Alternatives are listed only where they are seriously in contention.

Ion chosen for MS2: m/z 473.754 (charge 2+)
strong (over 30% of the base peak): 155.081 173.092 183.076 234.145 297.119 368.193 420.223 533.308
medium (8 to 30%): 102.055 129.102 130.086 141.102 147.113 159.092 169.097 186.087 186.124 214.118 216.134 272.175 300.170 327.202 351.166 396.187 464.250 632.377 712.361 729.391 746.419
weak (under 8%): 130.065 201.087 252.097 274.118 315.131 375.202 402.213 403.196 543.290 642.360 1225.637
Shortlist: {"EANVIWSK": 0.99}
Modified residues: none
Calculated mass: 945.4920 Da
Matched intensity: 78%
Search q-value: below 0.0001
Protein match: Titin (Ttn, A2ASS6)
Protein positions: 13301-13308
Organism: Mus musculus
Labelled peaks: {"a1+": 102.055, "y1-H2O+": 129.102, "y1-NH3+": 130.086, "y1+": 147.113, "imm. W": 159.092, "a2+": 173.092, "b2-H2O+": 183.076, "internal-AN": 186.087, "internal-NV-CO": 186.124, "b2+": 201.087, "internal-NV": 214.118, "y2-H2O+": 216.134, "y2+": 234.145, "internal-IW-CO": 272.175, "internal-WS": 274.118, "b3-H2O+": 297.119, "internal-IW": 300.170, "b3+": 315.131, "internal-NVI": 327.202, "b4-H2O+": 396.187, "y3-H2O+": 402.213, "y3-NH3+": 403.196, "y3+": 420.223, "y4+": 533.308, "y5+": 632.377, "y6-NH3+": 729.391, "y6+": 746.419}

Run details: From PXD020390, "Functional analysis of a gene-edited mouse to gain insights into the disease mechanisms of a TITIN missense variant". The biological material was derived from Mus musculus. Conditions of this sample: material: heart. Cleaved with trypsin. Tandem mass spectra were obtained on Q Exactive.